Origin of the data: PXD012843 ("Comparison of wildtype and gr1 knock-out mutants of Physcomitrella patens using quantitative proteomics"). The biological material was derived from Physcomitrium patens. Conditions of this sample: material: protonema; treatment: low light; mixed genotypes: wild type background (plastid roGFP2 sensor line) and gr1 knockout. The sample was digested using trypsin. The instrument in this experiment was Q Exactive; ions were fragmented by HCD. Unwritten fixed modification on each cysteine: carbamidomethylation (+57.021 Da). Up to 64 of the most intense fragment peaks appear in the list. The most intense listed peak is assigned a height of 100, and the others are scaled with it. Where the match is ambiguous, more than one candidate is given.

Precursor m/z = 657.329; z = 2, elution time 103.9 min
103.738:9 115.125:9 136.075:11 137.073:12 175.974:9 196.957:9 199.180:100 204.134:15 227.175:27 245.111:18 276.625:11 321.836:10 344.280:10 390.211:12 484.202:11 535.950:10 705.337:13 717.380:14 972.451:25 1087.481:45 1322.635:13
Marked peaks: y2+ = 204.134 | y3+ = 390.211 | y9+ = 972.451 | y10+ = 1087.481 | b2+ = 227.175 | a2+ = 199.180
Shortlist: {"LIDGPNANEWGK": 0.90}
Mods: none; Chemical formula: C58H88N16O19; Monoisotopic mass: 1312.6412 Da; Explained intensity: 57%; Backbone bonds with an ion: 4 of 11; Precursor neutral mass: 1312.643 Da; Order not fixed by the main ion series: G4-E9, G11-K12